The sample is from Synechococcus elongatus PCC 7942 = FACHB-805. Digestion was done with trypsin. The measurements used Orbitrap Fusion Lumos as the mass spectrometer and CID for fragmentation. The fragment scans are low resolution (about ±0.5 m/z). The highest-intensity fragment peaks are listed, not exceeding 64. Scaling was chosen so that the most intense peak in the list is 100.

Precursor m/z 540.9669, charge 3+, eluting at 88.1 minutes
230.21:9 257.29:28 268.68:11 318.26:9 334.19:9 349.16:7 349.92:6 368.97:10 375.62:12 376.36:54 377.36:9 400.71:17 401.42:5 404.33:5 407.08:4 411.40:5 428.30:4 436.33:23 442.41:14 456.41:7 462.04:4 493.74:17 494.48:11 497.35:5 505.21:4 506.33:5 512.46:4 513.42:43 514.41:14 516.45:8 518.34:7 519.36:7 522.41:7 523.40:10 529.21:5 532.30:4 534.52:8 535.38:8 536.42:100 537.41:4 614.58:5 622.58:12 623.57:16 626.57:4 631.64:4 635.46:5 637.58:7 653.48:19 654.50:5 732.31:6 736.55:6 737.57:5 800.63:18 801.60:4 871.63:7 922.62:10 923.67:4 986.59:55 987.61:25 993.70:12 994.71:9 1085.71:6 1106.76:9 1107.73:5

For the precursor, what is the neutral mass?
A neutral mass of 1619.879 Da follows from (m/z − 1.00728) × 3.

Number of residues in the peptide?
9 residues in total.

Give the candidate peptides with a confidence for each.
1) [TMT6plex]-YLFFADVC[Carbamidomethyl]K[TMT6plex] | 0.99

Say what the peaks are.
[(376.36, "y1"), (536.42, "y2"), (268.68, "y2++"), (318.26, "y3++"), (375.62, "y4++"), (411.40, "y5++"), (506.33, "b2"), (653.48, "b3"), (800.63, "b4"), (400.71, "b4++"), (871.63, "b5"), (436.33, "b5++"), (986.59, "b6"), (493.74, "b6++"), (1085.71, "b7"), (623.57, "b8++"), (518.34, "y2-H2O"), (535.38, "p-H2O+++"), (377.36, "y1 isotope"), (537.41, "y2 isotope"), (654.50, "b3 isotope"), (801.60, "b4 isotope"), (987.61, "b6 isotope")]

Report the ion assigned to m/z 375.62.
m/z: 375.62 | Ion: y4++ | Description: the last 4 residues (DVCK), charge 2+

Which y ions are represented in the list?
y1, y2, y3, y4 and y5.